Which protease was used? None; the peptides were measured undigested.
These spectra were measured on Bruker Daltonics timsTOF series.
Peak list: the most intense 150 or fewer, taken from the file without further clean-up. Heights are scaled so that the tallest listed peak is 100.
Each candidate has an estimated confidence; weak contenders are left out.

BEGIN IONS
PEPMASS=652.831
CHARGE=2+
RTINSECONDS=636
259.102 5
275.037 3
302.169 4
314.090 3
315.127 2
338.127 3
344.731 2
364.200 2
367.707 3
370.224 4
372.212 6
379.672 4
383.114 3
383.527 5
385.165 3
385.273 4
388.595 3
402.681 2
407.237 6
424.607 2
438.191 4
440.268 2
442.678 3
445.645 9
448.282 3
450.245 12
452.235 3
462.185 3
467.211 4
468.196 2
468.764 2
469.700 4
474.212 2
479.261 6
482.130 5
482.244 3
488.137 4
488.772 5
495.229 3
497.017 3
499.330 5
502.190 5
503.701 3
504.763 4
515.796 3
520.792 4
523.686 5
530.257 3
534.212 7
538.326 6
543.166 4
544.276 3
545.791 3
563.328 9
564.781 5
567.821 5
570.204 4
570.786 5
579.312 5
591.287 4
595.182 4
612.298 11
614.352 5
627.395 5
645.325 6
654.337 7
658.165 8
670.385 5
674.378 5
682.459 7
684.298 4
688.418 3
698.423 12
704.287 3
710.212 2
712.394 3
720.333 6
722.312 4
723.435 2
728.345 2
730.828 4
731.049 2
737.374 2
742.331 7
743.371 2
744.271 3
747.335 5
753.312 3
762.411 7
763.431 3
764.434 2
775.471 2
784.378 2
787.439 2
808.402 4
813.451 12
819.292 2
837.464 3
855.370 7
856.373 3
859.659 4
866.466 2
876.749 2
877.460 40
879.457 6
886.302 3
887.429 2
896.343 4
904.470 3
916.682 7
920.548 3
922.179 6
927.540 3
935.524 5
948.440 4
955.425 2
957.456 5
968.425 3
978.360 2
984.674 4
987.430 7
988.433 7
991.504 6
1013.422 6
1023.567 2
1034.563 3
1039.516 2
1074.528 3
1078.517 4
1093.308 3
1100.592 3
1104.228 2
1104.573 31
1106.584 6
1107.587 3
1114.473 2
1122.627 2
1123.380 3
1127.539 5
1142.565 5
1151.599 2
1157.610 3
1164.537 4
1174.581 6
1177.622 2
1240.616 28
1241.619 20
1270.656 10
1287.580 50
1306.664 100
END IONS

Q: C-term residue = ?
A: Methionine [M].

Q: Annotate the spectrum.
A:
450.245 → y3 +KRM(+15.99)
563.328 → y4 +L
1104.573 → y9
315.127 → b3 +AEN
742.331 → b7
499.330 → y4-64
627.395 → y5-64
698.423 → y6-64
813.451 → y7-64
544.276 → y9-17^2

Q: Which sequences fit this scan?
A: AENIDAQLKRM(+15.99) 99%

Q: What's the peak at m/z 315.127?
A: At m/z 315.127: b3, corresponding to the first 3 residues (AEN), charge 1+.

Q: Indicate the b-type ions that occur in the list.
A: b3 and b7.

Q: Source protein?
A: Nuclear pore glycoprotein p62 (NUP62, P37198), residues 437 to 447.

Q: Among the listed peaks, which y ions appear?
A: y3, y4 and y9.